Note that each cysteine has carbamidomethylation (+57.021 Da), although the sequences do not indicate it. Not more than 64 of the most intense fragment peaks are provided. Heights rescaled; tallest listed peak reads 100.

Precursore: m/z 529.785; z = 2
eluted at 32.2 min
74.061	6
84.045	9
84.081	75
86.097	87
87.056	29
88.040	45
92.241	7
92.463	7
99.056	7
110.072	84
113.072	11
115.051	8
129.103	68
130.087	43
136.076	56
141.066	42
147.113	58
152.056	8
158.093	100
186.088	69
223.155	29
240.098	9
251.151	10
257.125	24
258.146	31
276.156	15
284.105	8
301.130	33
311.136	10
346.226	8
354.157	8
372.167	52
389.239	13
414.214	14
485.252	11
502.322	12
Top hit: NAAYHIIEK
Confidence in the match: 0.99
Intensity explained: 84% | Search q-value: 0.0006 | Protein match: L-lactate dehydrogenase (ldh, P13714) | Position in protein: 220-228 | Protein's organism: Bacillus subtilis | Observed mass: 1057.555 Da | Stretches of unproven order: N1-A2, Y4-H5
Peak labels:
y1: 147.113
y2: 276.156
y3: 389.239
y4: 502.322
b2: 186.088
b3: 257.125
y1-H2O: 129.103
y1-NH3: 130.087
y2-H2O: 258.146
b3-NH3: 240.098
a1: 87.056
a2: 158.093
int HI-CO: 223.155
int HI: 251.151
int YH: 301.130
int AYH: 372.167
int YHI: 414.214
int AYHI: 485.252
immonium E-H2O: 84.045
immonium K-NH3: 84.081
immonium L/I: 86.097
immonium H: 110.072
immonium Y: 136.076

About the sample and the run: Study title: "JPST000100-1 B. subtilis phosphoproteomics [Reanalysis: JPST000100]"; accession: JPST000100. This one is from Bacillus subtilis. The digest was prepared with trypsin. The data come from TripleTOF 5600.